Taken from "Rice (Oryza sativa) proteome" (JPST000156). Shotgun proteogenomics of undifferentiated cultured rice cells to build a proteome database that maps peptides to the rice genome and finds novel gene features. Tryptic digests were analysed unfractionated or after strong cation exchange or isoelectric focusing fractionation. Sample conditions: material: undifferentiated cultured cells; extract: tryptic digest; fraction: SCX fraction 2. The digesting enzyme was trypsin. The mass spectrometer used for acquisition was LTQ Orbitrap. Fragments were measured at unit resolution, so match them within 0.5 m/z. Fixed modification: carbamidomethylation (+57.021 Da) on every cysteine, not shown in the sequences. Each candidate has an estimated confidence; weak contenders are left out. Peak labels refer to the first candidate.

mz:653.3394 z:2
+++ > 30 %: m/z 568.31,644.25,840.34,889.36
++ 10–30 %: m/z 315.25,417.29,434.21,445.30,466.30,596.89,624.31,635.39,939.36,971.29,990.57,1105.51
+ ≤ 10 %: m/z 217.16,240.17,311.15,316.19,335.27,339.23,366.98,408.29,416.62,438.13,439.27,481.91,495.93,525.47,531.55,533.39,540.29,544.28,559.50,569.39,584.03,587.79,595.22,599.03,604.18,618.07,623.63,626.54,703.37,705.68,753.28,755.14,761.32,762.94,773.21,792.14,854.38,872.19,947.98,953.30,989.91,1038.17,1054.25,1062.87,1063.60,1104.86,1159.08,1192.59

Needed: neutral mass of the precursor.
The expression (m/z − 1.00728) × 2 evaluates to 1304.664 Da.

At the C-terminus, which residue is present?
K, that is, lysine.

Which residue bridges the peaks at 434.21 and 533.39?
Gap 99.18: valine (V), residue mass 99.07.

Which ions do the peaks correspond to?
335.27 -> y3 +TSK, 434.21 -> y4 +V, 533.39 -> y5 +V, 889.36 -> y8 +PCV, 445.30 -> y8(2+), 990.57 -> y9 +T, 1105.51 -> y10 +D, 1192.59 -> y11 +S, 596.89 -> y11(2+), 417.29 -> b4, 773.21 -> b7 +PCV, 971.29 -> b9 +VV, 217.16 -> y2-NH3, 544.28 -> y10-H2O(2+), 854.38 -> b8-H2O, 953.30 -> b9-H2O, 644.25 -> precursor-H2O(2+)

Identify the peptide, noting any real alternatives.
LSDTPCVVVTSK
ID confidence: 99%